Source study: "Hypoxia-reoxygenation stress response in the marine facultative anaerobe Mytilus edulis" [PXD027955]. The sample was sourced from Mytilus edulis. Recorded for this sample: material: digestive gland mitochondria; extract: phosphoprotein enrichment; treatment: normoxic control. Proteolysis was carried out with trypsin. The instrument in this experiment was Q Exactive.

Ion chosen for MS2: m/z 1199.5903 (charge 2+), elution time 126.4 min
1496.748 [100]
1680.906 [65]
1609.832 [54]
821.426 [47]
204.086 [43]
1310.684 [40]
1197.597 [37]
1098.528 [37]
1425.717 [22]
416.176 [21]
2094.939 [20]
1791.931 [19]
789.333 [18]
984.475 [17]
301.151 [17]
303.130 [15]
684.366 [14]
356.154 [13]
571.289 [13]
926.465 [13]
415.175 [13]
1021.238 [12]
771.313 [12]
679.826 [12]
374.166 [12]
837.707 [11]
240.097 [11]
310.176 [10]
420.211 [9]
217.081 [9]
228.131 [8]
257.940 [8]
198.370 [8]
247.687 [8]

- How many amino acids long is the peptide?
  Length: 22 residues.

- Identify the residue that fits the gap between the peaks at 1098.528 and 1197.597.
  Spacing 99.069 -> valine (V), residue mass 99.068.

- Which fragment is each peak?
  y2 +YK 310.176, y4 +NF 571.289, y5 +L 684.366, y6 +H 821.426, y7 +Y 984.475, y8 +N 1098.528, y9 +V 1197.597, y10 +I 1310.684, y11 +D 1425.717, y12 +A 1496.748, y13 +I 1609.832, y14 +A 1680.906, b4 303.130, b5 +A 374.166, b9 789.333, y15-NH3 1791.931, b5-H2O 356.154, b9-H2O 771.313, DT internal 217.081, LN internal 228.131, TQA internal 301.151, ADTQ internal 416.176

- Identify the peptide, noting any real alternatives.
  SGSAADTQAIADIVNYHLNFYK (99%)

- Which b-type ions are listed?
  b4, b5 and b9.